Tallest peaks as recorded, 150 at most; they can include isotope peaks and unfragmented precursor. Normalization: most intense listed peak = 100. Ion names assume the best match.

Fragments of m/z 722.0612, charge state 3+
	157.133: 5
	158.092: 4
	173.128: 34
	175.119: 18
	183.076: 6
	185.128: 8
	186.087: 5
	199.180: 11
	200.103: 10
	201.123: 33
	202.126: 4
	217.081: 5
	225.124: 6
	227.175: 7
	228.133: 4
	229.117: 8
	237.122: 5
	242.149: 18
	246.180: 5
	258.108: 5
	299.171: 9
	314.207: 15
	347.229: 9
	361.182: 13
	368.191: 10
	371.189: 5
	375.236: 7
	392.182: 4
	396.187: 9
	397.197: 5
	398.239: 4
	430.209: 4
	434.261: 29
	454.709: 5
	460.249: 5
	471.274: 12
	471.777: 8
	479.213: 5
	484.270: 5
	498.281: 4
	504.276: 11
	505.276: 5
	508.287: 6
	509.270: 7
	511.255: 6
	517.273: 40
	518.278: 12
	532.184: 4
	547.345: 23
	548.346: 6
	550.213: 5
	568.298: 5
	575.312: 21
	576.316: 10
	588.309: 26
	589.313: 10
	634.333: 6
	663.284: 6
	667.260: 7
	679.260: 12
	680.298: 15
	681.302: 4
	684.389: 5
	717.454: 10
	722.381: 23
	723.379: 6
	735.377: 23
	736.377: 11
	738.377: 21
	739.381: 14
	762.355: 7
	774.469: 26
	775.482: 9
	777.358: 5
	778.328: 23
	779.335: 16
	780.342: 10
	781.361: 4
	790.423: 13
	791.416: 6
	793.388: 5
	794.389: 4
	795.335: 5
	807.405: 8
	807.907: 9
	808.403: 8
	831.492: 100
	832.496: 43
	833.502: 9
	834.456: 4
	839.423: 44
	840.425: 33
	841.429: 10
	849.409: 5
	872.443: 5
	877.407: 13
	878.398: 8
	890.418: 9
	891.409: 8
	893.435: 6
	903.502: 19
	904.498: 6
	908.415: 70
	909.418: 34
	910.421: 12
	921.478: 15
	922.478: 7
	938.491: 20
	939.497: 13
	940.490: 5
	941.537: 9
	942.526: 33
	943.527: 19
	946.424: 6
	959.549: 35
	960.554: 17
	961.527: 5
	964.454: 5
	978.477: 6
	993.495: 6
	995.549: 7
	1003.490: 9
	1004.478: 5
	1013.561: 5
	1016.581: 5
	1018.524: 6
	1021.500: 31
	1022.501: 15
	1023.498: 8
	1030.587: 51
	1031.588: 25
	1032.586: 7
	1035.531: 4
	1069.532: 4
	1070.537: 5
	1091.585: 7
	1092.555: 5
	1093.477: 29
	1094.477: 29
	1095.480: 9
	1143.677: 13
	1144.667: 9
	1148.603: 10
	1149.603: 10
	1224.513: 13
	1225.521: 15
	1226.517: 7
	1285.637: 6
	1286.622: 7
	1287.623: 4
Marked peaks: y(9) 831.492 | b(8) 908.415 | y(11) 1030.587 | y(9) isotope 832.496 | y(10) 959.549 | b(8) isotope 909.418 | y(10)-NH3 942.526 | b(9) 1021.500 | y(4) 434.261 | y(8) 774.469 | y(11) isotope 1031.588 | y(5) 547.345 | y(10)-NH3 isotope 943.527 | b(2) 242.149 | y(10) isotope 960.554 | int ILS 314.207 | b(9) isotope 1022.501 | y(12) 1143.677 | y(10)-H2O^2+ 471.274 | b(8) 2nd isotope 910.421 | y(7) 717.454 | y(9) 2nd isotope 833.502 | b(3) 299.171 | b(9)-H2O 1003.490 | y(3) 347.229 | y(10)-H2O 941.537 | b(9) 2nd isotope 1023.498 | y(10)-H2O^2+ isotope 471.777 | y(11) 2nd isotope 1032.586 | b(6)-NH3 663.284 | b(2)-NH3 225.124 | y(5) isotope 548.346 | b(9)-NH3 1004.478 | int SYLD 479.213 | b(7) 793.388 | y(11)-NH3 1013.561 | y(2) 246.180 | int YLD 392.182 | int GGI 228.133 | b(7) isotope 794.389 | b(4) 430.209
Match: IQGMSYLDILAQGGGILSTVK, 99%
PTMs: none
Molecular formula: C96H162N24O30S
Error: +0.4 ppm
Intensity explained: 40%
Cleavages seen: 15 of 20
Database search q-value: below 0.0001
Stretches of unproven order: I1-Q2, S5-L7, G15-I16, V20-K21
Likely interfering peptide: DRYDEVVSEMVTYAESLR, 3+, precursor 721.34. Ions: y(1) 175.119 | y(3) 375.236 | y(4) 504.276 | y(5) 575.312 | y(6) 738.377 | y(7) 839.423 | b(7) 877.407 | y(8) 938.491 | y(9) 1069.532 | b(9) 1093.477 | b(10) 1224.513

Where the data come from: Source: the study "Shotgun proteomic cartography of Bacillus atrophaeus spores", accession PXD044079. Source organism: Bacillus atrophaeus ATCC 9372. Sample details: strain: ATCC 9372; material: spores; extract: SDS-PAGE single band, trypsin digest. The digest was prepared with trypsin. Instrument for these spectra: Q Exactive HF.